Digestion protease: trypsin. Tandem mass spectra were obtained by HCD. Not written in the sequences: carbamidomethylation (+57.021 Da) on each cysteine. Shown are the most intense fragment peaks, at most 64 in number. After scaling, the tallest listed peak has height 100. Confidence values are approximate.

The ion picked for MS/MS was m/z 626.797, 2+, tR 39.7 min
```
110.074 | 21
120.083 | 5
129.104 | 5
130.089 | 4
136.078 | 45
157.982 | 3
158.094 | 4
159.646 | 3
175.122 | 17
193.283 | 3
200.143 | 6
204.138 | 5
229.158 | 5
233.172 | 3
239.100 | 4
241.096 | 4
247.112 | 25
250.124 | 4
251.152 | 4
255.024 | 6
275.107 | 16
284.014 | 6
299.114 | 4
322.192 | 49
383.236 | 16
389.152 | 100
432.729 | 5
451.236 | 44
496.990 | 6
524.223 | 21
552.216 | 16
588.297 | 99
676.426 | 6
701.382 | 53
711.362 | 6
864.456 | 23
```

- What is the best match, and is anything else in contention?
  [Gln->pyro-Glu]-QYNYLHEFR
P(correct): 0.99
Competing matches: -

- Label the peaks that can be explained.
  175.122 y1
322.192 y2
451.236 y3
588.297 y4
701.382 y5
864.456 y6
432.729 y6^2
275.107 b2
389.152 b3
552.216 b4
158.094 y1-NH3
247.112 a2
524.223 a4
251.152 int LH
110.074 imm H
120.083 imm F
136.078 imm Y

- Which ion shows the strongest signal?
  The peak at m/z 389.152 belongs to b3, i.e. the first 3 residues (QYN), charge 1+.

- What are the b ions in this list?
  b2, b3 and b4.

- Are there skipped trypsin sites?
  It has none.

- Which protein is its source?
  Cyclin-dependent kinase inhibitor 3 (CDKN3, Q16667), residues 185 to 193.